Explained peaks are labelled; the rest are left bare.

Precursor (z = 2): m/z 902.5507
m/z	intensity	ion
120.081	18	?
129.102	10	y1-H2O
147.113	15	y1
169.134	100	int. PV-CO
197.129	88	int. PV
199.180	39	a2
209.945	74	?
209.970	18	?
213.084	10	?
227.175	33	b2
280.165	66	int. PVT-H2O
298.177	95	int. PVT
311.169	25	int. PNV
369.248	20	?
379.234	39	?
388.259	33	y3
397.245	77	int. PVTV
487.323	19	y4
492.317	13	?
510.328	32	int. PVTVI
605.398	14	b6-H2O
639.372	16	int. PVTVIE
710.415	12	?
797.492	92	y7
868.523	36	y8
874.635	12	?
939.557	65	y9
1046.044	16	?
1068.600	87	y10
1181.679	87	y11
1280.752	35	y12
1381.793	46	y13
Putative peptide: LIPVTVIEAAPNVVLQK 99%
PTMs: none
Molecular formula: C84H146N20O23
Calculated mass: 1803.0870 Da
Explained intensity: 83%
Cleavages seen: 11 of 16
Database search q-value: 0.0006
Source protein: Large ribosomal subunit protein uL3 (rplC, P42920)
Protein positions: 22-38
Species: Bacillus subtilis
Precursor neutral mass: 1803.087 Da
Specificity: one end was not made by the enzyme
Order not fixed by the main ion series: P3-V4, P11-V13, L15-Q16

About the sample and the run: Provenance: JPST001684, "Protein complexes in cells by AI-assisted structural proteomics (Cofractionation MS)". Sampled organism(s): Bacillus subtilis subsp. subtilis str. 168. The study maps protein–protein interactions in Bacillus subtilis by combining in-cell crosslinking MS, co-fractionation MS and AlphaFold-Multimer structure prediction. In this co-fractionation dataset, lysates of cells crosslinked in vivo with DSSO and of untreated cells (three replicates each) were separated by size exclusion chromatography and fractions analysed by label-free LC-MS/MS to compare co-elution profiles. Sample conditions: strain: 168. Protein cleavage by trypsin. Acquisition was done on Q Exactive.